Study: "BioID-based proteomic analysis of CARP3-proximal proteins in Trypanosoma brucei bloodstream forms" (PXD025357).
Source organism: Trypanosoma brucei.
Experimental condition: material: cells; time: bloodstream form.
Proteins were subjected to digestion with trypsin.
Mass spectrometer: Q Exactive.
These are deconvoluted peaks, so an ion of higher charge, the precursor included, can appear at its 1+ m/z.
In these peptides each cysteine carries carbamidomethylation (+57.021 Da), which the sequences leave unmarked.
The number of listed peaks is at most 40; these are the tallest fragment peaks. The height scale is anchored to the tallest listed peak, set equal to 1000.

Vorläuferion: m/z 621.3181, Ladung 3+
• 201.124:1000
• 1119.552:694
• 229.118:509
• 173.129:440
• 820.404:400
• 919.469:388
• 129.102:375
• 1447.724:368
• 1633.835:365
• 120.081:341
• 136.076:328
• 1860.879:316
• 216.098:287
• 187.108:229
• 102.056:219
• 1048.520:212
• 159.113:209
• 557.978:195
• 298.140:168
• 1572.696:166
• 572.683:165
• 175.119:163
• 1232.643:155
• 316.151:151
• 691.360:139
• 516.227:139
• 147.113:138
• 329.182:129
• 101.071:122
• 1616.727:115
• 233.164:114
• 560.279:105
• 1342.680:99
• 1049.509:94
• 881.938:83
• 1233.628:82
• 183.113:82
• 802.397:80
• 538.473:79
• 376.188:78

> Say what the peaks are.
147.113: y1, 691.360: y6, 820.404: y7, 919.469: y8, 1048.520: y9, 1119.552: y10, 560.279: y10²⁺, 1232.643: y11, 1447.724: y13, 1633.835: y15, 881.938: y16²⁺, 229.118: b2, 316.151: b3, 129.102: y1-H2O, 802.397: y7-H2O, 1342.680: y12-H2O, 298.140: b3-H2O, 201.124: a2, 159.113: internal SV-CO, 187.108: internal SV, 216.098: internal SQ, 329.182: internal SQL, 101.071: imm Q, 102.056: imm E

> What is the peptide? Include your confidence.
1. VESVSQLAEVEASEKEK | 0.99

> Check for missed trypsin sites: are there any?
Missed sites: 1, after K15.